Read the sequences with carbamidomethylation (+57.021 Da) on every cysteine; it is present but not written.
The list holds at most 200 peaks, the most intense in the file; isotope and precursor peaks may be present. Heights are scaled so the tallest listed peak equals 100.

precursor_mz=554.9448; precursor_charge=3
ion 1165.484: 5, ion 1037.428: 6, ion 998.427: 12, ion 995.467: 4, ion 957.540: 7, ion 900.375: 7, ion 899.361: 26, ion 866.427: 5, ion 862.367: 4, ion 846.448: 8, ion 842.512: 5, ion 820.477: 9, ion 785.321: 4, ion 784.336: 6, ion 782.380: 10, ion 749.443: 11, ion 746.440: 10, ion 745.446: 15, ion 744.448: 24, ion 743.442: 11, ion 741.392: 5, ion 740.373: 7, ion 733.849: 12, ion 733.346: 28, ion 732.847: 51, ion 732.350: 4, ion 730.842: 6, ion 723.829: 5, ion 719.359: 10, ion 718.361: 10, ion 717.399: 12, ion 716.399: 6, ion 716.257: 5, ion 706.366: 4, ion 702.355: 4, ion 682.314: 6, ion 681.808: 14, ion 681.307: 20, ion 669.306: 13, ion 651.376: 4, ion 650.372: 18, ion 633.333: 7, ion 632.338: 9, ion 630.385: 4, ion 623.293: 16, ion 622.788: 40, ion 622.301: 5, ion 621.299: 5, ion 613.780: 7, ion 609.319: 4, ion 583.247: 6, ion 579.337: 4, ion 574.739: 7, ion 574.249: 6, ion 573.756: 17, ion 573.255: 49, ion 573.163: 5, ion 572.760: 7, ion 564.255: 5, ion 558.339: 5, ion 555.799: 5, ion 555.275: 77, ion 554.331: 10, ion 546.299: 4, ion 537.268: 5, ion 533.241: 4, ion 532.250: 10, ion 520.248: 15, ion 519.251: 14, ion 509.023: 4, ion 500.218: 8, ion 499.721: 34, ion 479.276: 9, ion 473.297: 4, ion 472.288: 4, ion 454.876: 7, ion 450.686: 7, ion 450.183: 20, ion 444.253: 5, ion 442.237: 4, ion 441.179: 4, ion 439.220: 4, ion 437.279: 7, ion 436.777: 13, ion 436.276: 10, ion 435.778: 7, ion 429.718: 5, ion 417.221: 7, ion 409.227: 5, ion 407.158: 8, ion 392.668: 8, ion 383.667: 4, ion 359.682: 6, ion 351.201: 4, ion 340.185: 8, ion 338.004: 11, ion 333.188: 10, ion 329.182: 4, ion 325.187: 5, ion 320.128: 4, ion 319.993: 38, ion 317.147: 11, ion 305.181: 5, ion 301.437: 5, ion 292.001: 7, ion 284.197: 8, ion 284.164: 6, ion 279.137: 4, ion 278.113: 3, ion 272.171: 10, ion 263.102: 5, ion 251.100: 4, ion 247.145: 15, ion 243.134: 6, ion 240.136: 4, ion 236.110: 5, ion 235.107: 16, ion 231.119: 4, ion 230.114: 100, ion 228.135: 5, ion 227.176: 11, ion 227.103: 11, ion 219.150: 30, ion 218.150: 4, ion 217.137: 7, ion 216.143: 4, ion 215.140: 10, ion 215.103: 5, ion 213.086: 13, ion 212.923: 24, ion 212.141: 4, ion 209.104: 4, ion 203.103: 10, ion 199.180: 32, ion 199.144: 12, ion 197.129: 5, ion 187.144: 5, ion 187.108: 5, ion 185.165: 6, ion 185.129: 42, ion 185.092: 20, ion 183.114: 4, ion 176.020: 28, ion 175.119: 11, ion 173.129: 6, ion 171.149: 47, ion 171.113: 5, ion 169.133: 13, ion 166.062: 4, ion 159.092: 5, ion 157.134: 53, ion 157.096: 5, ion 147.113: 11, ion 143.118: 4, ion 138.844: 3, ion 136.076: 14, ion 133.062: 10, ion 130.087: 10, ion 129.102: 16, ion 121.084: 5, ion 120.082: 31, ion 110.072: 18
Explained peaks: y1 (175.12) | y2 (272.17) | y3 (409.23) | y5 (579.34) | y6 (650.37) | y7 (749.44) | y8 (820.48) | y9 (957.54) | y9++ (479.28) | y11++ (609.32) | y13++ (732.85) | y14++ (782.38) | b2 (199.14) | a2 (171.15) | Imm-H (110.07) | y6 13C (651.38) | y13++ 13C (733.35) | y13++ 13C2 (733.85)
Candidates: {"VVSCMEHAVAAVHPR": 0.99}
Modified residues: only the fixed ones
Elemental formula: C70H115N23O20S2
Monoisotopic mass: 1661.8130 Da
Share of listed intensity explained: 15%
Cleavages seen: 11 of 14
Protein: Dehydrogenase/reductase SDR family member 9 (dhrs9, Q6PBR3)
Residues: 265-279
Species: Danio rerio
Neutral mass: 1661.813 Da

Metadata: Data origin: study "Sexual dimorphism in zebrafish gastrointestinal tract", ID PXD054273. Material from Danio rerio was analysed. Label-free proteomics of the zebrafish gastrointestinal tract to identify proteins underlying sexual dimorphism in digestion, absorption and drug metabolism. Experimental condition: material: gastrointestinal tract. Digestion: trypsin. The mass spectrometer used was Q Exactive HF, with HCD as the fragmentation method.